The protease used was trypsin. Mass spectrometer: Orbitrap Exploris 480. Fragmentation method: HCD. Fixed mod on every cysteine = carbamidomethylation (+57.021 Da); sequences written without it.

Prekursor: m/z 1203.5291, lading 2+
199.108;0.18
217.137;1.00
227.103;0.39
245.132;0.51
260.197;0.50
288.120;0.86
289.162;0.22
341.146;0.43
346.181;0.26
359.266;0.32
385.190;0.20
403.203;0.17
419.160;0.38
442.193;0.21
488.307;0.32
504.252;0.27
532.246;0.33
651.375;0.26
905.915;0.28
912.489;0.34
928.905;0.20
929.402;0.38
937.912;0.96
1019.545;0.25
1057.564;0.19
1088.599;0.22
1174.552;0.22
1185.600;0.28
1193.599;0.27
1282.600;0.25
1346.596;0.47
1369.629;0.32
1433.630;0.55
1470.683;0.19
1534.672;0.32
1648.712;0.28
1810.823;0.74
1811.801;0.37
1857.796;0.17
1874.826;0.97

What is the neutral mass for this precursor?
2405.044 Da = 2 × (m/z − 1.00728).

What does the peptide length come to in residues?
Residues: 21.

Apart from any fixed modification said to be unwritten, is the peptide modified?
Yes (oxidation on M13).

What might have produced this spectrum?
MITGEPENTSGDM[Oxidation]DNFYEVLK (almost certain, 99%)

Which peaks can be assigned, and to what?
y2 260.197, y3 359.266, y4 488.307, y5 651.375, y7 912.489, y9 1174.552, y11 1346.596, y12 1433.630, y13 1534.672, y14 1648.712, y16 1874.826, y16^2+ 937.912, b2 245.132, b3 346.181, b4 403.203, b5 532.246, y11-CH4SO 1282.600, y12-CH4SO 1369.629, y13-CH4SO 1470.683, y16-CH4SO 1810.823, y16-NH3 1857.796, y16-CH4SO^2+ 905.915, y16-H2O^2+ 928.905, y16-NH3^2+ 929.402, b4-H2O 385.190, a2 217.137, a5 504.252, internal-EP-CO 199.108, internal-EP 227.103, internal-TGE 288.120, internal-PEN 341.146, internal-PENT 442.193

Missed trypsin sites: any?
Count: 0.